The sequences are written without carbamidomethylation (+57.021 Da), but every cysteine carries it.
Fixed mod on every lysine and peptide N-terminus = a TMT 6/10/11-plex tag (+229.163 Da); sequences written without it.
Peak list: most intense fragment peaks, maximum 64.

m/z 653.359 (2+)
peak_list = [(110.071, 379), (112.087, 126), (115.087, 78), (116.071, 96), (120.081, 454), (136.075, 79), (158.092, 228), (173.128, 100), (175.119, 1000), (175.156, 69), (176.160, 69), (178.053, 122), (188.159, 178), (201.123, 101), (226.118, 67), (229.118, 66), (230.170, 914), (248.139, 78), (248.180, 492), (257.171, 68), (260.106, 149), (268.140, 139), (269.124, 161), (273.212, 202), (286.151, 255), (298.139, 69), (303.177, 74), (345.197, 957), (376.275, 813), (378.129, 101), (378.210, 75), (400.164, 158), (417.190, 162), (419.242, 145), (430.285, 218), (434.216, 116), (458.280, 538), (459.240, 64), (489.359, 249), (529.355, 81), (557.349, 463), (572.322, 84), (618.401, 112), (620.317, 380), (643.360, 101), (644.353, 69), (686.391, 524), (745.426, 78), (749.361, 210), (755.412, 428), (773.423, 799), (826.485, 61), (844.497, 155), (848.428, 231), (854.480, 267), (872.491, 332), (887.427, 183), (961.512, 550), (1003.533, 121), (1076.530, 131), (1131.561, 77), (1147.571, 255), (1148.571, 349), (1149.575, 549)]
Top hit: DLVESVMQR
Confidence in the match: 90%
PTMs: only the fixed ones; Elemental formula: C52[13C]4H97N14[15N]O18S; Calculated mass: 1304.6961 Da; Matched intensity: 60%; Cleavages seen: 8 of 8; Precursor neutral mass: 1304.703 Da; Order taken from the database: none
Assignments: {"175.119": "y1", "345.197": "b1", "230.170": "whole tag", "773.423": "b5", "961.512": "y8", "458.280": "b2", "686.391": "b4", "557.349": "b3", "755.412": "b5-H2O", "620.317": "y5", "872.491": "b6", "854.480": "b6-H2O", "286.151": "y2-NH3", "848.428": "y7", "158.092": "y1-NH3", "430.285": "a2", "749.361": "y6", "417.190": "y3-NH3", "844.497": "a6", "260.106": "internal MQ", "112.087": "imm(R-NH3)", "1003.533": "b7", "434.216": "y3", "201.123": "internal VE-CO", "529.355": "a3", "745.426": "a5", "303.177": "y2", "644.353": "precursor-H2O 2+", "229.118": "internal VE"}

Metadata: The proteins underwent trypsin digestion.